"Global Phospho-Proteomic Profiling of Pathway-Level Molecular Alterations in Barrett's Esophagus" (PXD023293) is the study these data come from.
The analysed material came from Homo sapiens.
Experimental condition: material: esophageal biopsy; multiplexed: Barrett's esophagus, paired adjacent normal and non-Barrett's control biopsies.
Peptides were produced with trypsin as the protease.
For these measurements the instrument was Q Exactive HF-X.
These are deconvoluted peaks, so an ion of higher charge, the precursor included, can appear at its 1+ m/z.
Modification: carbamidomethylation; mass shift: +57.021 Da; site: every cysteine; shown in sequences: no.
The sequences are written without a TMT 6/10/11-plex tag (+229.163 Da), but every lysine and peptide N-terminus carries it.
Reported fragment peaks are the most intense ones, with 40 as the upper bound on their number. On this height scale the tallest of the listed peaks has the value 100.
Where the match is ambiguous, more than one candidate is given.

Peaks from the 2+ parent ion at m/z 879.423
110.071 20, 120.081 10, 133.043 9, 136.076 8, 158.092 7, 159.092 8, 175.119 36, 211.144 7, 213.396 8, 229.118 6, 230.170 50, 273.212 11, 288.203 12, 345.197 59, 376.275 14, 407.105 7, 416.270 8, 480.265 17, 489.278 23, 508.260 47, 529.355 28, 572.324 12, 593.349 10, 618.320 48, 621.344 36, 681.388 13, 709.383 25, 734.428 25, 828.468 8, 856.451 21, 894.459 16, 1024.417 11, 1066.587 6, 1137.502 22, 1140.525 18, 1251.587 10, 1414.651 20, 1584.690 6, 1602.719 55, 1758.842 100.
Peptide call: DYILCMDESNLR - high
Modified residues: only the fixed ones | Formula: C71[13C]4H121N18[15N]O25S2 | Calculated mass: 1756.8327 Da | Bonds covered: 9 of 11 | Species: Homo sapiens | Precursor neutral mass: 1756.831 Da | Stretches of unproven order: M6-D7, S9-N10
Assignments: 345.197 (b1), 230.170 (cleaved tag), 618.320 (y5), 508.260 (b2), 621.344 (b3), 175.119 (y1), 734.428 (b4), 489.278 (y4), 1137.502 (y9), 1140.525 (b7), 480.265 (a2), 894.459 (b5), 288.203 (y2), 1024.417 (y8), 593.349 (a3), 133.043 (imm(C(cam))), 136.076 (imm(Y)), 407.105 (int. CMD), 158.092 (y1-NH3)